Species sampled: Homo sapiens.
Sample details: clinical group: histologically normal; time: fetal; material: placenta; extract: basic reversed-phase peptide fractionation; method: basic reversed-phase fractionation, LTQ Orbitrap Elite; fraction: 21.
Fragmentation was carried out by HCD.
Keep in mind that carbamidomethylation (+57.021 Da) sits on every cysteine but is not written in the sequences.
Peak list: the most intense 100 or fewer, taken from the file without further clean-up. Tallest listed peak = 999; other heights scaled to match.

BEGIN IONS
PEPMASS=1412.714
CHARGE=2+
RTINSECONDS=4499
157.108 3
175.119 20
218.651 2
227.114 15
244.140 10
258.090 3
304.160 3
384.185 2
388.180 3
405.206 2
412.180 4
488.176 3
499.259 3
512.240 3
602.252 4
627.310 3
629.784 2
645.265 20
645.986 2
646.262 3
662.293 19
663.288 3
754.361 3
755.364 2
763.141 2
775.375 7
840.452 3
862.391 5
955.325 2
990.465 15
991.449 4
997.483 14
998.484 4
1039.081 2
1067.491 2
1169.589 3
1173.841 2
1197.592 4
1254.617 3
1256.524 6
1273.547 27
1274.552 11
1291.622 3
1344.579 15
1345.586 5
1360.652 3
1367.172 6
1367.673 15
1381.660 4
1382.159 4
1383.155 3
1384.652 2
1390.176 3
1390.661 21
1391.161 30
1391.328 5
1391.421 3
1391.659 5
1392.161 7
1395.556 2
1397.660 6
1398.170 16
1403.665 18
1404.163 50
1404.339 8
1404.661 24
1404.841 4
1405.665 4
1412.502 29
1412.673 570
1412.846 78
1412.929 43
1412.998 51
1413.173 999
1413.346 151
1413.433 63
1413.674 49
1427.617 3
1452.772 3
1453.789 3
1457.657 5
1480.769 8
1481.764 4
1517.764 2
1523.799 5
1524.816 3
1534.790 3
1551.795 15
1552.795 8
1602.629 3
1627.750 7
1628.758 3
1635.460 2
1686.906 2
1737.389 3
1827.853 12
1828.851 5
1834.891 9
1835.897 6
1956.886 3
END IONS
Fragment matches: y(1)-18 (157.11) | y(1) (175.12) | b(2)-17 (227.11) | b(2) (244.14) | y(2) (304.16) | int(PTGQ) (384.19) | y(3)-17 (388.18) | y(3) (405.21) | int(PGEQ) (412.18) | int(PCTE) (488.18) | b(5) (499.26) | b(6) (627.31) | y(5)-17 (645.27) | y(5) (662.29) | y(6) (775.38) | y(7) (862.39) | y(8) (990.47) | b(9) (997.48) | b(9) 13C (998.48) | b(10)-17 (1067.49) | b(12) (1254.62) | b(15)-17 (1534.79)
Best hit: SRPTGQQLESLGLLAPGEQSLPCTER (confidence 90%)
Chemical formula: C118H198N36O42S
Monoisotopic mass: 2823.4185 Da
Cleavages seen: 12 of 25
Protein: Metastasis-suppressor KiSS-1 (KISS1, Q15726)
Residues: 31-56
Measured neutral mass: 2823.413 Da
Order not fixed by the main ion series: S1-R2, P3-G5, Q7-E9, S10-G12, L13-E18, P22-C23